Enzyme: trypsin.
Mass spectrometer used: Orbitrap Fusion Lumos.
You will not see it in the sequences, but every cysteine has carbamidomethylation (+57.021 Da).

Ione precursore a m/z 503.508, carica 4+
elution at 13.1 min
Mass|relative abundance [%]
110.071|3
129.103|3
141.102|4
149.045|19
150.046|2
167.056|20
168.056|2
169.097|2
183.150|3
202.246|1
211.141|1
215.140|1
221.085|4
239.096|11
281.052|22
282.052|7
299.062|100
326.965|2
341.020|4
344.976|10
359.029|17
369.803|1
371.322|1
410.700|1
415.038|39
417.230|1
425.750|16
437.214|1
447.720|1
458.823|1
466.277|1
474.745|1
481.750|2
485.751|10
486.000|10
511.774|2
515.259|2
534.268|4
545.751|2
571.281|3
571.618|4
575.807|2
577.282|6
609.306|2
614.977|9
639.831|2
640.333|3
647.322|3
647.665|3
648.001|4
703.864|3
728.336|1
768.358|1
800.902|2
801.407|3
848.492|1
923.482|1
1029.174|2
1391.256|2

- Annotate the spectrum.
  - 466.277: y4
- 425.750: y7++ +ERV
- 511.774: y9++ +GD
- 575.807: y10++ +Q
- 639.831: y11++ +Q
- 703.864: y12++ +Q
- 515.259: y13+++ +H
- 800.902: y14++ +G
- 534.268: y14+++
- 577.282: y15+++ +E
- 614.977: y16+++ +L
- 647.322: y17+++ +P
- 485.751: y17++++
- 169.097: b2 +AP
- 417.230: y7-NH3++
- 474.745: y8-NH3++
- 141.102: a2
- 110.071: immonium H
- 486.000: y17++++ M+1

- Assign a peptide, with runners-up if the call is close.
  1) APLEGHQQQGDERVPPPR, very strong, 99%